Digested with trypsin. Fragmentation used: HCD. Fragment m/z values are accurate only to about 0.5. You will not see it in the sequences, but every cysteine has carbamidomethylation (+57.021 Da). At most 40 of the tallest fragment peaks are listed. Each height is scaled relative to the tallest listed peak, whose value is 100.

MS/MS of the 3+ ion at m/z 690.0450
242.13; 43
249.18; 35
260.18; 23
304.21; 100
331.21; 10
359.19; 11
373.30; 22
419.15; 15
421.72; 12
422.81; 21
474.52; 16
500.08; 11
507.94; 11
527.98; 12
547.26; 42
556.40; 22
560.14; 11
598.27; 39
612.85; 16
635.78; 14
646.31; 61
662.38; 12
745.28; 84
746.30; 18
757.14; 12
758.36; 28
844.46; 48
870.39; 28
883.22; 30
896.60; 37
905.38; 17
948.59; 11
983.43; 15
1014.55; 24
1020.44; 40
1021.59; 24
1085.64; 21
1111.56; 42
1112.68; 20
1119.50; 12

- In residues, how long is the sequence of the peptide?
  19 amino acid residues.

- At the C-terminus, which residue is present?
  R (arginine).

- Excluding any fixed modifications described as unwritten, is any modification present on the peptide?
  No, none.

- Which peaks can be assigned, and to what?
  304.21 y2 +ER; 419.15 y3 +D; 547.26 y4 +K; 646.31 y5 +V; 745.28 y6 +V; 844.46 y7 +V; 422.81 y7^2; 1014.55 y9 +GL; 507.94 y9^2; 1085.64 y10 +A; 560.14 y15^3; 896.60 y17^2 +GG; 598.27 y17^3; 635.78 y18^3 +L; 870.39 b8; 983.43 b9 +L; 527.98 b10^2 +A; 1111.56 b11 +G; 556.40 b11^2; 612.85 b12^2 +L; 662.38 b13^2 +V; 883.22 b17^2; 249.18 a2; 746.30 y6+i; 1112.68 b11+i

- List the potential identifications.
  YLGGHNDLLAGLVVVKDER, probability 99%

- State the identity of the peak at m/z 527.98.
  m/z 527.98 corresponds to b10^2, i.e. the first 10 residues (YLGGHNDLLA), charge 2+.

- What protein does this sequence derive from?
  Cystathionine gamma-synthase/O-acetylhomoserine (thiol)-lyase (metI, O31631), residues 198 to 216.